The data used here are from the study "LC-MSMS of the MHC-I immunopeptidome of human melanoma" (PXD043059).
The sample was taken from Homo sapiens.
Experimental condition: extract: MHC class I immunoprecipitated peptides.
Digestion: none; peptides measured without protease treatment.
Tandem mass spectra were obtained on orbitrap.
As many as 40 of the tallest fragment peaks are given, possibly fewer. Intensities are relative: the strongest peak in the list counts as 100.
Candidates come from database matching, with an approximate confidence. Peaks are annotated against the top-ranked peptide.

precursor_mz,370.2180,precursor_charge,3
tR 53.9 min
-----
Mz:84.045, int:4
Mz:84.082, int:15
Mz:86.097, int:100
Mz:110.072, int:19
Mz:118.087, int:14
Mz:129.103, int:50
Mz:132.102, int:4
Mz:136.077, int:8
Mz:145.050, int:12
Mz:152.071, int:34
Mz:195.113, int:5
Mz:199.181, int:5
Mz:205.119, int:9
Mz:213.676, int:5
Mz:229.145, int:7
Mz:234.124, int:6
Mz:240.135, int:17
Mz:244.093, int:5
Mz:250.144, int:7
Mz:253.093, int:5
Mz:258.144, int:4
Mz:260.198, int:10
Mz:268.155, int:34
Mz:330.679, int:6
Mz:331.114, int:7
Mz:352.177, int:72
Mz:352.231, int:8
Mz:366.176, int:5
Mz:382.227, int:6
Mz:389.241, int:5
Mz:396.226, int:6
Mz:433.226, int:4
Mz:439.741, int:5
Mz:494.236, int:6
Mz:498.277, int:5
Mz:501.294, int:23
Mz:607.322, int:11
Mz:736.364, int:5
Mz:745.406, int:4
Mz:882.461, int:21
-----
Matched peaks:
ion	m/z
immonium E-H2O	84.045
immonium K-NH3	84.082
immonium L/I	86.097
immonium H	110.072
y1	132.102
a2	199.181
b4++	240.135
y2	260.198
int LHD	366.176
y3	389.241
y7-NH3++	433.226
int LHDQ	494.236
y8++	498.277
b5	607.322
y6	745.406
Peptide candidates:
  LLHDQIEKL - 99%
PTMs: none; Explained intensity: 37%; Bond coverage: 7 of 8; Source protein: Nucleoprotein TPR (TPR, P12270); Residues: 1158-1166; Taxon: Homo sapiens; Precursor neutral mass: 1107.632 Da